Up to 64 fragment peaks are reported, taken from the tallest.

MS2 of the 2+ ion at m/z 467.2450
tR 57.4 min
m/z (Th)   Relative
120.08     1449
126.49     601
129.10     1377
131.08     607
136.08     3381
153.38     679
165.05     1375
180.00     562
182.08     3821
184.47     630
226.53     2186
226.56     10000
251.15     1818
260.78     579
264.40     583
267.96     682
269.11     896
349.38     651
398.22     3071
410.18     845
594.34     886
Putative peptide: IHFPVASY [almost certain]
Elemental formula: C46H64N10O11
Error: -0.2 ppm
Explained intensity: 42%
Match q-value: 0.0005
Stretches of unproven order: I1-H2, P4-V5
Fragment matches:
182.08	y1+ +Y
269.11	y2+ +S
251.15	b2+ +IH
398.22	b3+ +F
594.34	b5+ +PV
120.08	imm F
136.08	imm Y

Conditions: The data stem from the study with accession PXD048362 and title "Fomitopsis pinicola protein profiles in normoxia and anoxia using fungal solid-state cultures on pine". The sample was sourced from Fomitopsis pinicola. Shotgun proteomics compared the brown-rot fungus Fomitopsis pinicola grown in solid-state culture on pine wood under normoxia (air) and anoxia (nitrogen). The aim was to characterise the molecular changes, including wood-degrading enzymes, induced by each atmosphere. The protease used was trypsin. Instrument of acquisition: Orbitrap Exploris 480.